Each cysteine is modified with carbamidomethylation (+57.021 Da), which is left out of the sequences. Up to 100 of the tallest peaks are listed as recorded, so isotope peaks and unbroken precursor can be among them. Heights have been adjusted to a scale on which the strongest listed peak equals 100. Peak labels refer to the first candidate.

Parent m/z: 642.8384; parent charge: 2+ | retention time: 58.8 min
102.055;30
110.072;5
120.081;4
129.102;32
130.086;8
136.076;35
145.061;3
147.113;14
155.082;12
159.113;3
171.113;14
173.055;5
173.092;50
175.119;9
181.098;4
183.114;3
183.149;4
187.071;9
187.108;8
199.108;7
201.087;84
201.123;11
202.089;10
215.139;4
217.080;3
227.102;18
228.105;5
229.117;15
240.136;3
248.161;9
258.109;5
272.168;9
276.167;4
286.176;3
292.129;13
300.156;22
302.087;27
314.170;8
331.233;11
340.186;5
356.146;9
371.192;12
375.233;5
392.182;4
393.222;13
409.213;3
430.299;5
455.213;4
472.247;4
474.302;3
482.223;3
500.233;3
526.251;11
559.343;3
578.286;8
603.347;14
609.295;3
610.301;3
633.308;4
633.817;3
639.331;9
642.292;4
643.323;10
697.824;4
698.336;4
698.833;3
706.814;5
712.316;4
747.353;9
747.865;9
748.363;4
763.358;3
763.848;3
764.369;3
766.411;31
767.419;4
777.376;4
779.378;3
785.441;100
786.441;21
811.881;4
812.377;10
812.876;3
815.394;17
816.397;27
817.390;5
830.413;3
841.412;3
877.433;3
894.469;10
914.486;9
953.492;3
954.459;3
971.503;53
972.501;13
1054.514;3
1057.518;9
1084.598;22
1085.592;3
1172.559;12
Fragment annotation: 785.441 = y7; 201.087 = b2; 971.503 = y9; 173.092 = a2; 129.102 = y1-18; 102.055 = immonium E; 300.156 = internal ELG; 1084.598 = y10; 786.441 = y7 13C; 147.113 = y1; 972.501 = y9 13C; 393.222 = y7^2+; 371.192 = b4; 526.251 = internal PEEVA; 331.233 = y3; 202.089 = b2 13C; 356.146 = internal EPE; 914.486 = y8; 639.331 = internal PEEVAI; 130.086 = y1-17; 314.170 = b3; 430.299 = y4; 455.213 = internal PEEV; 559.343 = y5; 286.176 = a3; 500.233 = b5; 482.223 = b5-18; 1085.592 = y10 13C; 953.492 = y9-18
Assignment: AELGEPEEVAIK
Reliability: confident, 99%
Modifications: none; Formula: C56H93N13O21; Theoretical neutral mass: 1283.6609 Da; Precursor mass error: +1.1 ppm; Matched intensity: 52%; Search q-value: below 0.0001; Measured neutral mass: 1283.662 Da
Likely also present: IDYQYEVVTR (2+, m/z 643.33): 175.119 = y1; 229.117 = b2; 276.167 = y2; 375.233 = y3; 392.182 = b3; 474.302 = y4; 603.347 = y5; 766.411 = y6; 894.469 = y7; 1172.559 = y9

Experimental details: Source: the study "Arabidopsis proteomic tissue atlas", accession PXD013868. This one is from Arabidopsis thaliana. enzyme=trypsin. Precursors were fragmented using HCD; instrument: Q Exactive HF.